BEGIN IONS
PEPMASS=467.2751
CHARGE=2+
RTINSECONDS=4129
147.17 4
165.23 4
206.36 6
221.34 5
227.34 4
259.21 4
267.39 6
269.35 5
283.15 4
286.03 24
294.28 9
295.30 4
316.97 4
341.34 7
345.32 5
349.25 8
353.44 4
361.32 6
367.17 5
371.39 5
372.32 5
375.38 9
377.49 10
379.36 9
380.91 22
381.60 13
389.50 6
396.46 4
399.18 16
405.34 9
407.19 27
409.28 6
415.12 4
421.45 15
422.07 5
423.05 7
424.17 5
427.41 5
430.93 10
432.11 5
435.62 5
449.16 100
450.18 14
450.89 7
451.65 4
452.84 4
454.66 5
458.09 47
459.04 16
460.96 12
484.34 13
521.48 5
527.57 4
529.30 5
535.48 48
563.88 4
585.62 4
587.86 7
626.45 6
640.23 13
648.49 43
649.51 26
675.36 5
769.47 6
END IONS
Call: N[Deamidated]GLIQIFK (confidence 0.98)
PTMs: deamidation on N1
Molecular formula: C44H72N10O12
Monoisotopic mass: 932.5331 Da
Protein: Methyltransferase domain-containing protein (SAMN02745229_02741, A0A1M5ZVN8)
Position in protein: 223-230
Measured neutral mass: 932.536 Da
Order taken from the database: N1-L3
Explained peaks: y4 at 535.48 | prec-H2O²⁺ at 458.09 | y5 at 648.49 | y3 at 407.19 | b3 at 286.03 | b4 at 399.18 | b6 at 640.23 | y2 at 294.28 | b7-H2O at 769.47 | y1 at 147.17

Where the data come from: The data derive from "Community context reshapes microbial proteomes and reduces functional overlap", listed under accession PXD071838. Digestion of the proteins employed trypsin. Method used for fragmentation: CID. MS2 resolution: low (0.5 m/z tolerance).